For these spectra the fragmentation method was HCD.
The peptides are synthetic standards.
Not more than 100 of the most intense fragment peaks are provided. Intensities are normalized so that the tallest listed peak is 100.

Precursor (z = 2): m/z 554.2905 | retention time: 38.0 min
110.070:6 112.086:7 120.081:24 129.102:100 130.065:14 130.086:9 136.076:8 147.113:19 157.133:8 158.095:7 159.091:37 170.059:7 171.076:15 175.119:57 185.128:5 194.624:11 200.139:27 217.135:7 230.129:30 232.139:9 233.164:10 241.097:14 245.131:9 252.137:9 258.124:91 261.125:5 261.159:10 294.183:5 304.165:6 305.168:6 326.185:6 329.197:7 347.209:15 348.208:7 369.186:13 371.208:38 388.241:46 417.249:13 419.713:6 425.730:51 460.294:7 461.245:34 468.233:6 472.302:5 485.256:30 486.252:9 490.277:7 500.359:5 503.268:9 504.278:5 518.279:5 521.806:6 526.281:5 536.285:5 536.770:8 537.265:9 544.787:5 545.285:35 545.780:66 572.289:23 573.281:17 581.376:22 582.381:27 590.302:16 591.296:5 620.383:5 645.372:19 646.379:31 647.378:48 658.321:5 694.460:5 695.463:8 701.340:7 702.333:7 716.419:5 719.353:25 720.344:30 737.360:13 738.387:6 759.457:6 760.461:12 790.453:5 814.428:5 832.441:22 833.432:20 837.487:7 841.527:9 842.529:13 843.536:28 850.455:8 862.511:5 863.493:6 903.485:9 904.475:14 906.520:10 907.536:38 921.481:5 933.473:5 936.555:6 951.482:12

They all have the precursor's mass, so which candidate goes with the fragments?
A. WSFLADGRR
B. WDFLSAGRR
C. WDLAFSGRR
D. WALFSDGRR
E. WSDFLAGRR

Final answer: D, WALFSDGRR. For the b and y ions, the match counts are 8 for A, 6 for B, 6 for C, 16 for D and 6 for E.

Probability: 98%
Matched peaks: 175.119 y1+, 388.241 y3+, 503.268 y4+, 252.137 y4++, 590.302 y5+, 737.360 y6+, 369.186 y6++, 850.455 y7+, 425.730 y7++, 921.481 y8+, 461.245 y8++, 258.124 b2+, 371.208 b3+, 518.279 b4+, 720.344 b6+, 933.473 b8+, 158.095 y1-NH3+, 485.256 y4-H2O+, 572.289 y5-H2O+, 573.281 y5-NH3+, 719.353 y6-H2O+, 832.441 y7-H2O+, 833.432 y7-NH3+, 903.485 y8-H2O+, 904.475 y8-NH3+, 702.333 b6-H2O+, 230.129 a2+, 545.285 p-H2O++, 545.780 p-NH3++, 157.133 internal-AL-CO, 185.128 internal-AL, 233.164 internal-LF-CO, 261.159 internal-LF, 112.086 imm. R-NH3, 120.081 imm. F, 159.091 imm. W